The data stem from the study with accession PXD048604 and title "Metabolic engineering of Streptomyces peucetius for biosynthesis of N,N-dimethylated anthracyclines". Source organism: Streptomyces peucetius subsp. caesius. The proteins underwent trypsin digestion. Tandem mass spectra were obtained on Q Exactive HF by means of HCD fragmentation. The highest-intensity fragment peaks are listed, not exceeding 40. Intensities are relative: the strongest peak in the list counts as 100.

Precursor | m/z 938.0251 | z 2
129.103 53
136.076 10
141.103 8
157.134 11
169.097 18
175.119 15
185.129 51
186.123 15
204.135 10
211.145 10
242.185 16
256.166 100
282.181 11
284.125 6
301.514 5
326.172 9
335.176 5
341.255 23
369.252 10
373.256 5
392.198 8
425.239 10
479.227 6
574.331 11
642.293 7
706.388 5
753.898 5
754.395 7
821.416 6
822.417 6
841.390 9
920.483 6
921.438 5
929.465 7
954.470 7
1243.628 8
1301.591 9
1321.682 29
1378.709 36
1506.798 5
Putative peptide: IAALKPDLVIAQYSGMK[Carbamidomethyl]
Estimated probability: 55%
Alternative assignments: IAALKPDLVIAQYSGM[Carbamidomethyl]K, 15%
Peak identities (first sequence): 136.076 [imm Y]; 157.134 [a2]; 185.129 [b2]; 186.123 [y1-H2O]; 204.135 [y1]; 242.185 [int(LK)]; 256.166 [b3]; 326.172 [int(PDL)]; 335.176 [y2]; 341.255 [a4]; 369.252 [b4]; 392.198 [y3]; 425.239 [int(PDLV)]; 479.227 [y4]; 642.293 [y5]; 753.898 [y13(2+)]; 754.395 [y13(2+) isotope]; 841.390 [y7]; 954.470 [y8]; 1378.709 [y12]; 1506.798 [y13]